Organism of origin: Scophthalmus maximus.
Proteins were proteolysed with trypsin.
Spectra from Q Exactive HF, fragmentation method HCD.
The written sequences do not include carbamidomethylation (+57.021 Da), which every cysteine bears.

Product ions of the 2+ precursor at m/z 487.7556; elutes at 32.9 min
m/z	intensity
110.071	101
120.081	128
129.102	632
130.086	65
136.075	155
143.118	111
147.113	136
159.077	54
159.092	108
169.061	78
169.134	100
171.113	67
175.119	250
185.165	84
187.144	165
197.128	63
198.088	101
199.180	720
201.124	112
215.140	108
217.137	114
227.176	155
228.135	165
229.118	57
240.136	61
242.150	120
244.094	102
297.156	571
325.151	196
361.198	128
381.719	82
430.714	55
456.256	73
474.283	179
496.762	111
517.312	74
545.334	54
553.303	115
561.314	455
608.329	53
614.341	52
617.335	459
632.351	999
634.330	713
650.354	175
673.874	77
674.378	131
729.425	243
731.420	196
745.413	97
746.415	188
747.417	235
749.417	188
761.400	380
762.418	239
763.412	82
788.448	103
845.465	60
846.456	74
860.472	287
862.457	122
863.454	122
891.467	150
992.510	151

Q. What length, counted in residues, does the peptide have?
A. It contains 9 residues.

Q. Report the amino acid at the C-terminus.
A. That is arginine (R).

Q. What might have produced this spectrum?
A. EGGVASLWR
Certainty: 0.99
Other candidates: none in contention

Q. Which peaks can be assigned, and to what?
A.
* 175.119 = y1
* 361.198 = y2
* 474.283 = y3
* 561.314 = y4
* 632.351 = y5
* 731.420 = y6
* 788.448 = y7
* 845.465 = y8
* 244.094 = b3
* 614.341 = y5-H2O
* 169.061 = b2-H2O
* 325.151 = b4-H2O
* 159.077 = a2
* 228.135 = internal GVA
* 159.092 = immonium W